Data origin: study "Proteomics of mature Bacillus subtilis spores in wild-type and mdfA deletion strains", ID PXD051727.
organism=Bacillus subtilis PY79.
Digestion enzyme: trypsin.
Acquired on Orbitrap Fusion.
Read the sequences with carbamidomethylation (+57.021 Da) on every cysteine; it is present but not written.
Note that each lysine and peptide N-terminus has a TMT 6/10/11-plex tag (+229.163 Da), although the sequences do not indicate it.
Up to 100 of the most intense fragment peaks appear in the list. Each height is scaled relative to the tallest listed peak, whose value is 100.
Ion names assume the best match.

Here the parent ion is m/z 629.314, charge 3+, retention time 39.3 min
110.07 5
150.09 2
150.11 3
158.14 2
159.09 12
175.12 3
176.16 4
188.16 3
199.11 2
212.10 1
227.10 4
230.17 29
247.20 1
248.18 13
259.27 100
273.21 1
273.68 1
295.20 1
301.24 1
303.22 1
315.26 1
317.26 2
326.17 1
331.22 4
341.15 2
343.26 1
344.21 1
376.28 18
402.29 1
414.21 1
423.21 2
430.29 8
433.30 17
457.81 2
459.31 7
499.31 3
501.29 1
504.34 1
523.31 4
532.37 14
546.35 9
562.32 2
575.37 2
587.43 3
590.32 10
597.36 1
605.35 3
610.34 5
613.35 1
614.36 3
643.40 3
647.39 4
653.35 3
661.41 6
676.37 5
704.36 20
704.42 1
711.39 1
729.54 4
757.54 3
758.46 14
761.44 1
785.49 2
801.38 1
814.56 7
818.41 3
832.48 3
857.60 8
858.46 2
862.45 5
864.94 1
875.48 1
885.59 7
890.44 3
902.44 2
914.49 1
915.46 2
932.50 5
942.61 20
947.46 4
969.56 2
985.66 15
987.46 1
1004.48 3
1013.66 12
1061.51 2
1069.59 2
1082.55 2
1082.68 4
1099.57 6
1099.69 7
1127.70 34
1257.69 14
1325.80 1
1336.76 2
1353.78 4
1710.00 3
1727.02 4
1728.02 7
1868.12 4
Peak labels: 376.28 -> y1 +K, 523.31 -> y2 +M(ox), 610.34 -> y3 +S, 711.39 -> y4 +T, 331.22 -> b1 +T, 430.29 -> b2 +V, 590.32 -> b3 +C, 704.36 -> b4 +N, 890.44 -> b5 +W, 947.46 -> b6 +G, 1004.48 -> b7 +G, 1061.51 -> b8 +G, 459.31 -> y2-CH4SO, 546.35 -> y3-CH4SO, 647.39 -> y4-CH4SO, 761.44 -> y5-CH4SO, 875.48 -> y7-CH4SO, 932.50 -> y8-CH4SO, 987.46 -> b7-NH3, 303.22 -> a1, 402.29 -> a2, 562.32 -> a3, 676.37 -> a4, 862.45 -> a5, 159.09 -> W immonium, 230.17 -> tag ion
Top hit: TVCNWGGGNTSM(ox)K
Confidence: confident
Could also be: none
Mods: oxidation on M12
Elemental formula: C73[13C]8H130N20[15N]2O25S2
Calculated mass: 1884.9228 Da
Explained intensity: 28%
Protein: Uncharacterized oxidoreductase YuxG (yuxG, P40747)
Taxon: Bacillus subtilis
Stretches of unproven order: none